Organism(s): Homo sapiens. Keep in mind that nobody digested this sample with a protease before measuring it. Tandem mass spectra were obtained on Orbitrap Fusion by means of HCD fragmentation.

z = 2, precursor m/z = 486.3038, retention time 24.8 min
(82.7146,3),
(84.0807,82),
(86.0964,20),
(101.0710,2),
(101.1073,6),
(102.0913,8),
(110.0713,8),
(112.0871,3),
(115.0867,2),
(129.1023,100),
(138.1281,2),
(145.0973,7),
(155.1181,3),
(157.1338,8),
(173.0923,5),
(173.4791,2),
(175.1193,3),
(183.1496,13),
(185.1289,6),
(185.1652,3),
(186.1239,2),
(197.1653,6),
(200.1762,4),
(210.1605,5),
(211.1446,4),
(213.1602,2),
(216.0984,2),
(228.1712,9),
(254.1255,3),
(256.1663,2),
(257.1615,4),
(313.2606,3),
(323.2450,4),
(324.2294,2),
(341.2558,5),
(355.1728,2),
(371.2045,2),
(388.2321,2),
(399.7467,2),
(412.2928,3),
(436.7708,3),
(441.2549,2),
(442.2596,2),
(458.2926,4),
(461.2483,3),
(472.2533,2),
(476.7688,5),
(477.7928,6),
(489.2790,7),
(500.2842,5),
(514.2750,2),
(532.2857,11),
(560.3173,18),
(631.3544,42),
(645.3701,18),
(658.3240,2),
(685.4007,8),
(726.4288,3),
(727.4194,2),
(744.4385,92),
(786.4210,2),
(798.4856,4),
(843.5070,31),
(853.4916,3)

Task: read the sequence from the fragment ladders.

The precursor ion at m/z 486.3038 carries charge 2+, so its neutral mass is 970.593 Da.

With water plus a proton (19.018) as the starting point, the y ladder from the C-terminus reads:
y ion 388.2321: +369.2143 = residues left unassigned
y ion 489.2790: +101.0469 = T
y ion 560.3173: +71.0383 = A
y ion 631.3544: +71.0371 = A
y ion 744.4385: +113.0841 = L/I
y ion 843.5070: +99.0685 = V
Intact peptide (MH+) less the final y ion: 128.09 = K

Series: b; read from: N-terminus; start: a proton (1.007):
b2 228.1712: +227.1639 = a mass that would fit K + V
b3 341.2558: +113.0846 = L/I
b4 412.2928: +71.0370 = A

These singly charged ions give only part of the sequence: KVLAAT[369.2143]. L stands for leucine or isoleucine, which have the same mass.

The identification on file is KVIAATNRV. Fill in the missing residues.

- NRV: calculated 369.212, observed 369.2143
The whole peptide comes to 970.592 Da, against 970.593 measured.

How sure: near certain
Matched peaks:
744.4385 y7
84.0807 imm. K-17
631.3544 y6
843.5070 y8
86.0964 imm. L/I
560.3173 y5
228.1712 b2
157.1338 IA-28 internal
145.0973 AT-28 internal
489.2790 y4
101.1073 a1
185.1289 IA internal
477.7928 prec-17^2
210.1605 b2-18
173.0923 AT internal
341.2558 b3
211.1446 b2-17
257.1615 y2-17
200.1762 a2
323.2450 b3-18
726.4288 y7-18
185.1652 VI-28 internal
112.0871 imm. R-17
412.2928 b4
313.2606 a3
216.0984 TN internal
388.2321 y3
213.1602 VI internal
256.1663 IAA internal
472.2533 y4-17
371.2045 y3-17
324.2294 b3-17